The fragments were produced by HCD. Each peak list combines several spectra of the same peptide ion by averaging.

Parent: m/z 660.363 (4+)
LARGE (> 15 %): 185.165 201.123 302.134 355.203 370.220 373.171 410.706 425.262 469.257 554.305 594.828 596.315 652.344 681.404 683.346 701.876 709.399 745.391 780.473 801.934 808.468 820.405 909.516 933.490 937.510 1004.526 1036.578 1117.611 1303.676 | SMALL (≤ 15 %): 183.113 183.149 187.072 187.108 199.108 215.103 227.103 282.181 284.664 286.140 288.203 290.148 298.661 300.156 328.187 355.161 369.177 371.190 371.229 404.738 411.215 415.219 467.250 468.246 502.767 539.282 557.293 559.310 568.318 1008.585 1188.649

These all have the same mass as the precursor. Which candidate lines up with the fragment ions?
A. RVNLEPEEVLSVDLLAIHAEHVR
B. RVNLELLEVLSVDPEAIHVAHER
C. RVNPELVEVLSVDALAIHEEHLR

C
Per candidate, the matched b and y ions number 4 for A, 1 for B and 29 for C.

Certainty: firm
Peak assignments: 183.11 = int. LS-H2O, 187.07 = int. DA, 187.11 = int. SV, 199.11 = int. PE-CO, 201.12 = int. LS, 215.10 = int. VD, 227.10 = int. PE, 286.14 = int. VDA, 288.20 = y2, 290.15 = b5-NH3++, 298.66 = b5++, 300.16 = int. DAL, 302.13 = int. SVD, 328.19 = int. VEV, 355.20 = b6++, 370.22 = b3, 371.19 = int. DALA, 371.23 = b3 M+1, 373.17 = int. SVDA, 404.74 = b7++, 410.71 = y6++, 411.22 = y6++ M+1, 415.22 = int. LSVD, 425.26 = y3, 467.25 = y7++, 469.26 = b8++, 502.77 = y8++, 554.31 = y4, 559.31 = y9++, 568.32 = a5, 594.83 = y10++, 596.32 = b5, 652.34 = y11++, 681.40 = a6, 683.35 = y5, 701.88 = y12++, 709.40 = b6, 745.39 = y13++, 780.47 = a7, 801.93 = y14++, 808.47 = b7, 820.41 = y6, 909.52 = a8, 933.49 = y7, 937.51 = b8, 1004.53 = y8, 1008.59 = a9, 1036.58 = b9, 1117.61 = y9, 1188.65 = y10, 1303.68 = y11